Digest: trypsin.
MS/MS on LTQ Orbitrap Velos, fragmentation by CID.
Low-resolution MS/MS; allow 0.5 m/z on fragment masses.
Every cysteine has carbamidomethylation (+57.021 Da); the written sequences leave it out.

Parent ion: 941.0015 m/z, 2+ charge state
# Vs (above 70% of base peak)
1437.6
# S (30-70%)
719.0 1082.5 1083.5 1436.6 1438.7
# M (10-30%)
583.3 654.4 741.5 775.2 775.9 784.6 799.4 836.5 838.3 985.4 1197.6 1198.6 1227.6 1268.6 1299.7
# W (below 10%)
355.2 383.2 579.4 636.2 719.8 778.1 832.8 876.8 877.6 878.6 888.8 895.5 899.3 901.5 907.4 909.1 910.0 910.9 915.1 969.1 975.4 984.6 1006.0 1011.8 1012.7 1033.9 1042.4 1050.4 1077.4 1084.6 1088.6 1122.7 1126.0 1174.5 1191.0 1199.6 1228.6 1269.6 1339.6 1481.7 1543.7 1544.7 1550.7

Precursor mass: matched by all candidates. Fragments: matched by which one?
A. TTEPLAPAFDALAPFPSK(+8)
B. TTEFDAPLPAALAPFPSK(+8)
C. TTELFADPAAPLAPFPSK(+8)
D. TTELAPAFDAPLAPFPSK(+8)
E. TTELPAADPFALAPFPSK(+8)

Answer: E

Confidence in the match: 0.99
Peak identities:
ion	m/z
y5	583.3
y6	654.4
y8	838.3
y9	985.4
y10	1082.5
y11	1197.6
y12	1268.6
y13	1339.6
y14	1436.6
y14++	719.0
b8	799.4
b12	1227.6
y6-H2O	636.2
y10 isotope	1083.5
b12 isotope	1228.6
y12 isotope	1269.6